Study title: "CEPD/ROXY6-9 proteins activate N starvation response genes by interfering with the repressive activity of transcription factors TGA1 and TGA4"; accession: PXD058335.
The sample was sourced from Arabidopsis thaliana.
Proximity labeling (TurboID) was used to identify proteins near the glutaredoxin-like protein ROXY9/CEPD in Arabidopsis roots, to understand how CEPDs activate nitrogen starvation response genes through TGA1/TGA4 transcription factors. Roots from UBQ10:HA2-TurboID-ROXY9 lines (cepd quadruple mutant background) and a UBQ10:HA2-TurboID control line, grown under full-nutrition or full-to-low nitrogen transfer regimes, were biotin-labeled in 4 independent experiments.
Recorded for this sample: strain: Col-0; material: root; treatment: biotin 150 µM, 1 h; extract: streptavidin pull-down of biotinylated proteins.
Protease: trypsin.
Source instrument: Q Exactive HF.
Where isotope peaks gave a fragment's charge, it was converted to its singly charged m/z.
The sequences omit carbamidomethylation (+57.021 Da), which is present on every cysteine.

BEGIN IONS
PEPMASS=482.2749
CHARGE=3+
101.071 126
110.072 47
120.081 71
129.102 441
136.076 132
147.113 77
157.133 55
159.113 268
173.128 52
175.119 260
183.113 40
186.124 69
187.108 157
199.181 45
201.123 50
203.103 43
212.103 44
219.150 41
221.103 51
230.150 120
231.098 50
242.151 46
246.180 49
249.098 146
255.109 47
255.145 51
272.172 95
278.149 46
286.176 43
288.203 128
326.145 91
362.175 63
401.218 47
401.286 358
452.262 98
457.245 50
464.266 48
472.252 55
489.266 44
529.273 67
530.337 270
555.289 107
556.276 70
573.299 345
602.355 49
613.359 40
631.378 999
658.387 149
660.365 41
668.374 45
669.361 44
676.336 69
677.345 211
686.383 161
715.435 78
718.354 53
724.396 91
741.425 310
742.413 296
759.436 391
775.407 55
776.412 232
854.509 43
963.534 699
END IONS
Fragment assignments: {"175.12": "y1 +R", "288.20": "y2 +I", "401.29": "y3 +L", "631.38": "y5 +TE", "759.44": "y6 +Q", "230.15": "b2 +TK", "401.22": "b4 +NG", "573.30": "b6 +TA", "686.38": "b7 +L", "741.43": "y6-H2O", "742.41": "y6-NH3", "854.51": "y7-H2O", "555.29": "b6-H2O", "556.28": "b6-NH3", "278.15": "b6-H2O++", "668.37": "b7-H2O", "669.36": "b7-NH3", "658.39": "a7", "203.10": "int TE-CO", "231.10": "int TE", "242.15": "int LQ", "286.18": "int TAL", "101.07": "Imm-Q"}
Peptide call: TKNGTALQTELIR (0.98)
Mods: none; Theoretical neutral mass: 1443.8045 Da; Mass error: -1.2 ppm; Share of listed intensity explained: 49%; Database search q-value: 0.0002